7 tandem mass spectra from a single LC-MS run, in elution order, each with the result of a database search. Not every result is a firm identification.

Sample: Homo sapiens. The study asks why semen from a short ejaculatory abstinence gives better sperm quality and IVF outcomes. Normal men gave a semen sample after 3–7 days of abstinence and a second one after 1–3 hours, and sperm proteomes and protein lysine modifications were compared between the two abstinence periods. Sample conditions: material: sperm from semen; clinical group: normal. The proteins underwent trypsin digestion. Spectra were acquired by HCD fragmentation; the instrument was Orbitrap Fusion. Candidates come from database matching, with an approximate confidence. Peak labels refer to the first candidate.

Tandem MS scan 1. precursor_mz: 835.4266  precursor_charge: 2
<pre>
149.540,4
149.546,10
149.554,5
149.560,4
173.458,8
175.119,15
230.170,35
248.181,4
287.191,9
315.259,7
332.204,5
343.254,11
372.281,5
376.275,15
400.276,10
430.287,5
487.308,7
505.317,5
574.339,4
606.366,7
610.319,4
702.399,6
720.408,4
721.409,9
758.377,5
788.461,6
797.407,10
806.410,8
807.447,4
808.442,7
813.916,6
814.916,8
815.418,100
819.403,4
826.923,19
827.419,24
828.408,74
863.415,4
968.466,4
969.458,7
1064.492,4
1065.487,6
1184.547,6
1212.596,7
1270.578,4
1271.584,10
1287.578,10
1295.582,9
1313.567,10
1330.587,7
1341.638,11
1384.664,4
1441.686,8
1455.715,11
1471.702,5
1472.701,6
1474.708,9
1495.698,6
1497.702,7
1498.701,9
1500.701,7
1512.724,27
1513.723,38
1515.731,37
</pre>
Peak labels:
376.275: y1 +K(+229.16)
505.317: y2 +E
606.366: y3 +T
720.408: y4 +N
807.447: y5 +S
1270.578: y9
287.191: b1 +(+229.16)-G
400.276: b2 +L
487.308: b3 +S
574.339: b4 +S
863.415: b6 +Q(+0.98)C(+57.02)
1064.492: b8 +SN
702.399: y4-18
372.281: a2
230.170: tag ion
Top candidate: (+229.16)-GLSSQ(+0.98)C(+57.02)SNTEK(+229.16) (confidence 75%) or (+229.16)-GLSSQC(+57.02)SN(+0.98)TEK(+229.16) (confidence 10%)
Localization is not certain.

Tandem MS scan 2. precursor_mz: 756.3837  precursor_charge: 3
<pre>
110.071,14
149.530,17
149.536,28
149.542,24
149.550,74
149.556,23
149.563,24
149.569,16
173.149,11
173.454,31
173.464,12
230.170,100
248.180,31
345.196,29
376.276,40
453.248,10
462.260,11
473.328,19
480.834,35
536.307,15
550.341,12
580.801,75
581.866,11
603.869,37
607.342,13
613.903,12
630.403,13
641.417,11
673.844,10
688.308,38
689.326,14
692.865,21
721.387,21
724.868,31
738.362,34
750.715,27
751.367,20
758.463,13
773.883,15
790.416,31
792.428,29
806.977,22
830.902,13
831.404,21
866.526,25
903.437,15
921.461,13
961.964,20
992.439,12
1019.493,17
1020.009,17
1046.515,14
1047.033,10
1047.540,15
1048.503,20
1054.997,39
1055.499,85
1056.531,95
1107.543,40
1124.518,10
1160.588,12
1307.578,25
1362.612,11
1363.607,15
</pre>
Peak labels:
376.276: y1 +K(+229.16)
536.307: y2 +C(+57.02)
607.342: y3 +A
721.387: y4 +N
792.428: y5 +A
921.461: y6 +E
1107.543: y7 +W
790.416: y9(2+) +K(+229.16)D
961.964: y13(2+)
345.196: b1 +(+229.16)-D
688.308: b5
1160.588: b7 +K(+229.16)D
580.801: b7(2+)
673.844: b8(2+) +W
738.362: b9(2+) +E
773.883: b10(2+) +A
830.902: b11(2+) +N
750.715: parent-17(3+)
230.170: tag ion
831.404: b11(2+) iso1
Top candidate: (+229.16)-DGGNDK(+229.16)DWEANAC(+57.02)K(+229.16) (confidence 99%)
Calculated monoisotopic mass: 2266.1257 Da
Termini: one end was not made by the enzyme

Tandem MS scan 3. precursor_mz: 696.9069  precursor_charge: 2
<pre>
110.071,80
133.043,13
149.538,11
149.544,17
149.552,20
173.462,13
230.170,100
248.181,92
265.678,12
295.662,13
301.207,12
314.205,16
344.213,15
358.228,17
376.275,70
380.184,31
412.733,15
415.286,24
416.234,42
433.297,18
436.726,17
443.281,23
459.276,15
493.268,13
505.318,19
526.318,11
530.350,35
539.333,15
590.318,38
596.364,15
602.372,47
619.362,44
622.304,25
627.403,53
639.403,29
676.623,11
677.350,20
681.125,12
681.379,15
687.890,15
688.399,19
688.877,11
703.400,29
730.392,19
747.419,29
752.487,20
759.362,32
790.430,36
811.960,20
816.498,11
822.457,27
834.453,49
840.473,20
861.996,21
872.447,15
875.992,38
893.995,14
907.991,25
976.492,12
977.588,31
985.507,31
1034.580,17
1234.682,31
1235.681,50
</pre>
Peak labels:
376.275: y1 +K(+229.16)
505.318: y2 +E
602.372: y3 +P
1034.580: y7
358.228: b1 +(+229.16)-Q
459.276: b2 +T
590.318: b3 +M
677.350: b4 +S
790.430: b5 +L
687.890: parent-17(2+)
230.170: tag ion
Top candidate: (+229.16)-QTMSLPEK(+229.16) via the M+1 peak (confidence 99%)
Calculated monoisotopic mass: 1390.7896 Da

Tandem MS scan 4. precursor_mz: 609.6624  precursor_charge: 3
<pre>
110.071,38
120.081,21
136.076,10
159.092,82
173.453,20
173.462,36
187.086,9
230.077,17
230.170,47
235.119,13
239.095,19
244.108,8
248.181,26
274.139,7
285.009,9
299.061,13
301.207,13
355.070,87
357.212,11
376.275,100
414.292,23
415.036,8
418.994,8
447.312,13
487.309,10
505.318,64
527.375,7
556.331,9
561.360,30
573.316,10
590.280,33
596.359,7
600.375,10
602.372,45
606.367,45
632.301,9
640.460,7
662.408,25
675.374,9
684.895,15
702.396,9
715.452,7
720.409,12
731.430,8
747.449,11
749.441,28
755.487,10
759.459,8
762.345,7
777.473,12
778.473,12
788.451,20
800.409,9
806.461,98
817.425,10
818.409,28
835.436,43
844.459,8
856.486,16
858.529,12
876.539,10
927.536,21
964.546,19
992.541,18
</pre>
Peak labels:
376.275: y1 +K(+229.16)
505.318: y2 +E
606.367: y3 +T
720.409: y4 +N
835.436: y5 +N(+0.98)
301.207: b1 +(+229.16)-A
414.292: b2 +L
561.360: b3 +F
662.408: b4 +T
749.441: b5 +S
806.461: b6 +G
992.541: b7 +W
487.309: y2-18
702.396: y4-18
817.425: y5-18
818.409: y5-17
731.430: b5-18
788.451: b6-18
964.546: a7
230.077: int N(+0.98)N
244.108: int GW
120.081: imm F
159.092: imm W
230.170: tag ion
Top candidate: (+229.16)-ALFTSGWN(+0.98)NTEK(+229.16) (confidence 85%) or anything else (confidence 15%)
Calculated monoisotopic mass: 1825.9616 Da

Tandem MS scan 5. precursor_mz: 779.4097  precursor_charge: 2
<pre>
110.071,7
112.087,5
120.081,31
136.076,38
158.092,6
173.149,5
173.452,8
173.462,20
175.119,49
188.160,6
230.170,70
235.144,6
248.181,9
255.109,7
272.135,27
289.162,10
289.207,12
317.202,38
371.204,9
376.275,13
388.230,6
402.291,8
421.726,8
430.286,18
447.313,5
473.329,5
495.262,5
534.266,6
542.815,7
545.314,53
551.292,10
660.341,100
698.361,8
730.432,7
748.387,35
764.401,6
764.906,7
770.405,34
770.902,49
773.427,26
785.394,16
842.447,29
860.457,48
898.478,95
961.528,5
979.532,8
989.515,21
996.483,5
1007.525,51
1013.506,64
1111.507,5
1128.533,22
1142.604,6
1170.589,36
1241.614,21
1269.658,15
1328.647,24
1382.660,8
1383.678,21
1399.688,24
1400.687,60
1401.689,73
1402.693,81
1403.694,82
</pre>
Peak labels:
175.119: y1 +R
289.162: y2 +N
388.230: y3 +V
551.292: y4 +Y
698.361: y5 +F
785.394: y6 +S
898.478: y7 +L
1013.506: y8 +D
1128.533: y9 +D
1241.614: y10 +I
317.202: b1 +(+229.16)-S
430.286: b2 +I
545.314: b3 +D
660.341: b4 +D
773.427: b5 +L
860.457: b6 +S
1007.525: b7 +F
1170.589: b8 +Y
1269.658: b9 +V
158.092: y1-17
272.135: y2-17
371.204: y3-17
534.266: y4-17
996.483: y8-17
1111.507: y9-17
842.447: b6-18
989.515: b7-18
289.207: a1
402.291: a2
979.532: a7
770.405: parent-18(2+)
770.902: parent-17(2+)
112.087: imm R-17
120.081: imm F
136.076: imm Y
230.170: tag ion
Top candidate: (+229.16)-SIDDLSFYVNR (confidence 99%)
Calculated monoisotopic mass: 1556.8038 Da
Termini: one end was not made by the enzyme

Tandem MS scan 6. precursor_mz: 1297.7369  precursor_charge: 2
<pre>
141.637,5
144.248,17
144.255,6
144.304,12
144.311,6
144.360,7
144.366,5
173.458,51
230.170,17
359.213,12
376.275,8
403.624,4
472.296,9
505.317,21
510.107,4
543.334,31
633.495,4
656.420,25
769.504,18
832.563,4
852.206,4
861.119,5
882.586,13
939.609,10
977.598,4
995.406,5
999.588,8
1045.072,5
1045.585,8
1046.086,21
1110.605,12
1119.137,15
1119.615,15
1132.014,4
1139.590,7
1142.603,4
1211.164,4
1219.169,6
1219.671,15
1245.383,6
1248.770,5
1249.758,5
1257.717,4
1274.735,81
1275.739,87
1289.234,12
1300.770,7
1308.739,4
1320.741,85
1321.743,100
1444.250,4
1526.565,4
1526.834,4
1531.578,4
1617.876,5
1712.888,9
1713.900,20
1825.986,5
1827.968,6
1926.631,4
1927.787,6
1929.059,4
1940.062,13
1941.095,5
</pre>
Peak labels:
376.275: y1 +K(+229.16)
505.317: y2 +E
977.598: y4 +K(+229.16)D
1274.735: y7 +PAE
1712.888: y11
1825.986: y12 +L
359.213: b1 +(+229.16)-E
472.296: b2 +L
543.334: b3 +A
656.420: b4 +I
769.504: b5 +L
882.586: b6 +L
939.609: b7 +G
1320.741: b10 +MLD(+21.98)
1617.876: b13 +PAE
1045.585: b15(2+) +K(+229.16)D
1257.717: y7-17
1289.234: parent-17(2+)
230.170: tag ion
1275.739: y7 iso1
1321.743: b10 iso1
Top candidate: (+229.16)-ELAILLGMLDPAEK(+229.16)DEK(+229.16), carrying a sodium ion in place of a proton (+21.982 Da) at an undetermined site (confidence 90%)

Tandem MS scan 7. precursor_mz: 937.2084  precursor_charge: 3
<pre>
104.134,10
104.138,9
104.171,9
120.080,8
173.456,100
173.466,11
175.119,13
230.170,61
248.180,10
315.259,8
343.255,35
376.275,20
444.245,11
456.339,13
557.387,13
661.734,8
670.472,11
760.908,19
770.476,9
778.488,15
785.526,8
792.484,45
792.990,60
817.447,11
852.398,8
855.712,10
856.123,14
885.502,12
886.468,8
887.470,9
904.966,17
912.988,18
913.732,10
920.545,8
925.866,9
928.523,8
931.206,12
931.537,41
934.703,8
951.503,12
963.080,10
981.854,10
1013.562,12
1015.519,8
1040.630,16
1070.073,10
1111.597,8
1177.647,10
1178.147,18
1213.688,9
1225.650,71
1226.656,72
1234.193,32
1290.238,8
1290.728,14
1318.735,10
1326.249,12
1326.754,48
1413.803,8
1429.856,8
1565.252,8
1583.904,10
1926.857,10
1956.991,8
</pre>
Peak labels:
175.119: y1 +R
886.468: y7
1015.519: y8 +E
1225.650: y10 +PI
1070.073: y15(2+)
343.255: b1 +(+229.16)-L
456.339: b2 +I
557.387: b3 +T
670.472: b4 +I
1040.630: b7 +NQQ
792.484: b9(2+) +WK(+229.16)
315.259: a1
931.206: parent-17(3+)
230.170: tag ion
792.990: b9(2+) iso1
887.470: y7 iso1
931.537: parent-17(3+) iso1
1226.656: y10 iso1
Top candidate: (+229.16)-LITINQQWK(+229.16)PIEELQNVQR via the M+1 peak (confidence 45%) or (+229.16)-LITINQQWK(+229.16)PIEELQN(+0.98)VQR (confidence 20%) or (+229.16)-LITINQQWK(+229.16)PIEELQNVQ(+0.98)R (confidence 10%) or (+229.16)-LITINQQWK(+229.16)PIEELQ(+0.98)NVQR (confidence 5%) or anything else (confidence 20%)